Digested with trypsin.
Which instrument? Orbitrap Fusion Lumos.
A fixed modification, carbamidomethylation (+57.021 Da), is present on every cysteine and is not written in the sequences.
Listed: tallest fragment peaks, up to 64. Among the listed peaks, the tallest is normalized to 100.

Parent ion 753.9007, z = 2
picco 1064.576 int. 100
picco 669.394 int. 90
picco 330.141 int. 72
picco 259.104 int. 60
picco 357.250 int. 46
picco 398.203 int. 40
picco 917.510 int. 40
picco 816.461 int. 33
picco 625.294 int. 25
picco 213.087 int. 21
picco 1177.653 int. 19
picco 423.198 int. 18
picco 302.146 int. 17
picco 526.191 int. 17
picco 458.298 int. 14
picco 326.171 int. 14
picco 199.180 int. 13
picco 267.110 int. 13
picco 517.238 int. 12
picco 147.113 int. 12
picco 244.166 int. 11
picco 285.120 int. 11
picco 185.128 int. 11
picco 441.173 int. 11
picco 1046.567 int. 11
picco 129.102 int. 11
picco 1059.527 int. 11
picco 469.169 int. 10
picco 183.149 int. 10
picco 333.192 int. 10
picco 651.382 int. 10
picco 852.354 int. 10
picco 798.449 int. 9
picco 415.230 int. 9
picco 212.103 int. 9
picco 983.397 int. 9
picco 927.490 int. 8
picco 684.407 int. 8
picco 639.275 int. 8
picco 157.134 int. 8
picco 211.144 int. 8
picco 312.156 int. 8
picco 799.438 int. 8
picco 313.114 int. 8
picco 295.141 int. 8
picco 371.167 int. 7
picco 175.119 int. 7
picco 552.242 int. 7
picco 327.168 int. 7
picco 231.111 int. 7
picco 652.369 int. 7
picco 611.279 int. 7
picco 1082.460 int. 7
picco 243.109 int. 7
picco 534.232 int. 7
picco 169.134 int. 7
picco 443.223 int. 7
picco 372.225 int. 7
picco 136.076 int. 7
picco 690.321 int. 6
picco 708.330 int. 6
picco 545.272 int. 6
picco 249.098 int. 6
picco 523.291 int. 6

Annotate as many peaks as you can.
{"y1 +K": 147.113, "y3 +PI": 357.250, "y4 +T": 458.298, "y6 +PN": 669.394, "y7 +F": 816.461, "y8 +T": 917.510, "y9 +F": 1064.576, "y10 +I": 1177.653, "b3 +SGN": 259.104, "b4 +A": 330.141, "b5 +I": 443.223, "y1-H2O": 129.102, "y6-H2O": 651.382, "y6-NH3": 652.369, "y7-H2O": 798.449, "y7-NH3": 799.438, "y9-H2O": 1046.567, "b4-NH3": 313.114, "a3": 231.111, "a4": 302.146, "a5": 415.230, "internal-AI-CO": 157.134, "internal-PI-CO": 183.149, "internal-AI": 185.128, "internal-PI": 211.144, "internal-PN": 212.103, "internal-GNA": 243.109, "internal-PNTPI": 523.291}

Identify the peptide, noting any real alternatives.
SGNAIFTFPNTPIK, probability 0.99

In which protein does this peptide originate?
Sulfide:quinone oxidoreductase, mitochondrial (g.31500, A0A1B6G3B2, Cuerna arida), residues 171 to 184; the same sequence is also encoded elsewhere (other genes: 2).

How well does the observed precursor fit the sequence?
Taking 753.9012 as the calculated m/z, the error equals -0.7 ppm.

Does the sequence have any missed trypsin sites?
No.

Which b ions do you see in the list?
b3, b4 and b5.